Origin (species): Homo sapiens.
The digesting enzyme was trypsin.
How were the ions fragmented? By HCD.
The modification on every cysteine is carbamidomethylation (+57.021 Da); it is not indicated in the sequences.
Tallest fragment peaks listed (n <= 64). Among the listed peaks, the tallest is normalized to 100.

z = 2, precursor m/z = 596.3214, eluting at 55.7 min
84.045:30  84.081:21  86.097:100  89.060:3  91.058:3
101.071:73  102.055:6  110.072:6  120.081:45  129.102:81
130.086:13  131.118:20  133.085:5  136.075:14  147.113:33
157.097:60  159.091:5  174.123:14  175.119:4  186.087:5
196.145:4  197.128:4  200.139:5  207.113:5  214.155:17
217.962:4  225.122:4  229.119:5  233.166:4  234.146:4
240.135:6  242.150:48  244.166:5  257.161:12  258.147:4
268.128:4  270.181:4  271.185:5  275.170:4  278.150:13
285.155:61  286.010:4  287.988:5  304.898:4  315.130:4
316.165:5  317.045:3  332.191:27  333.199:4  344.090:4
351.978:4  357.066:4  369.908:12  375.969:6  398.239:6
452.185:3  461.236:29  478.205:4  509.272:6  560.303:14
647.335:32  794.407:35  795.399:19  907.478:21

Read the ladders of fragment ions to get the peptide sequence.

Neutral mass 1190.628 Da (precursor m/z 596.3214, 2+).

y ladder as read from the C-terminus, with water plus a proton (19.018) as the base:
y1 147.113: +128.095 = K
y2 275.170: +128.057 = Q
y3 332.191: +57.021 = G
y4 461.236: +129.045 = E
y5 560.303: +99.067 = V
y6 647.335: +87.032 = S
y7 794.407: +147.072 = F
y8 907.478: +113.071 = L/I
Remainder from the last y ion to MH+: 284.16 = a gap that could be Q + R

b series (read from the N-terminus; start 1.007, a proton):
b? 157.097: +156.090 = a gap that could be R, or G + V
b? 285.155: +128.058 = Q
b? 398.239: +113.084 = L/I

Putting the steps together: {156.090}QLFSVEGQK. This is not a full sequence. Any L could be I.

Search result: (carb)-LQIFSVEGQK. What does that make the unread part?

156.090 = (carb)-L (calculated 156.090)
Total: 1190.630 Da calculated, 1190.628 Da from the precursor.

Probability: 99%
Fragment assignments: 84.045: imm E-H2O; 84.081: imm K-NH3; 86.097: imm L/I; 101.071: imm Q; 102.055: imm E; 120.081: imm F; 129.102: a1; 130.086: y1-NH3; 147.113: y1; 157.097: b1; 186.087: int(GQ); 214.155: int(QI-CO); 229.119: int(VE); 242.150: int(QI); 257.161: a2; 258.147: y2-NH3; 268.128: b2-NH3; 275.170: y2; 285.155: b2; 315.130: int(EGQ); 332.191: y3; 398.239: b3; 461.236: y4; 509.272: y9-H2O 2+; 560.303: y5; 647.335: y6; 794.407: y7; 907.478: y8